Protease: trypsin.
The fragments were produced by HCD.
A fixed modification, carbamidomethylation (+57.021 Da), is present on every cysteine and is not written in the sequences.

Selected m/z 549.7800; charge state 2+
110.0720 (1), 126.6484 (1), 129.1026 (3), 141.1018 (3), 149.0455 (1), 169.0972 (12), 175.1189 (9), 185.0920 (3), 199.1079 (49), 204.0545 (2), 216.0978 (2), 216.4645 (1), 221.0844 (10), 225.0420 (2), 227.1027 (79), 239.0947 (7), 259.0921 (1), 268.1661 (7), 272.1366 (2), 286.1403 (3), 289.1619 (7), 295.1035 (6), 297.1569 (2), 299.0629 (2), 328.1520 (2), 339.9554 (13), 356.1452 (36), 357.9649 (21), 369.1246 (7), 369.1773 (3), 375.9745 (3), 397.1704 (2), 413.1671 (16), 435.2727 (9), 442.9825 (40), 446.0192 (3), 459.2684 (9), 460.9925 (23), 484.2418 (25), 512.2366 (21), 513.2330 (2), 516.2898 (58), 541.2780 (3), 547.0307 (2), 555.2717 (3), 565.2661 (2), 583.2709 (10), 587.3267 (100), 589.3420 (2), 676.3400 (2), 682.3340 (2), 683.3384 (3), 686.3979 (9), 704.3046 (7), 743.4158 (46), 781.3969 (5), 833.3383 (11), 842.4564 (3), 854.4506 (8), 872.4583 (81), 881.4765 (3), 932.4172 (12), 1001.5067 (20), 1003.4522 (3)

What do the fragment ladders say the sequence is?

Precursor at m/z 549.7800 and 2+, hence neutral mass 1097.545 Da.

In the y series, reading runs from the C-terminus and begins at water plus a proton (19.018):
y1 175.1189: +156.1011 = R
y2 289.1619: +114.0430 = N
y4 459.2684: +170.1065 = a mass that would fit A + V, or G + L/I
y5 516.2898: +57.0214 = G
y6 587.3267: +71.0369 = A
y7 686.3979: +99.0712 = V
y8 743.4158: +57.0179 = G
y9 872.4583: +129.0425 = E
y10 1001.5067: +129.0484 = E
From the final y ion to the full peptide (MH+): 97.05 = P

b ions in order from the N-terminus, measured from a proton (1.007):
b2 227.1027: +226.0954 = a mass that would fit E + P
b3 356.1452: +129.0425 = E
b4 413.1671: +57.0219 = G
b5 512.2366: +99.0695 = V
b6 583.2709: +71.0343 = A

What the steps support is PEEGVAG[170.1065 Da]NR; they leave the rest open.

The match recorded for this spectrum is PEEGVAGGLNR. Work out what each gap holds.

170.1065 = GL (calculated 170.106)
Whole peptide: calculated 1097.547 Da, measured 1097.545.

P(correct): 0.99
Peak annotations:
175.12: y(1)
199.11: a(2)
227.10: b(2)
259.09: int(EE)
272.14: y(2)-NH3
286.14: int(EGV)
289.16: y(2)
328.15: a(3)
356.15: b(3)
413.17: b(4)
459.27: y(4)
484.24: a(5)
512.24: b(5)
516.29: y(5)
565.27: b(6)-H2O
583.27: b(6)
587.33: y(6)
686.40: y(7)
743.42: y(8)
854.45: y(9)-H2O
872.46: y(9)
1001.51: y(10)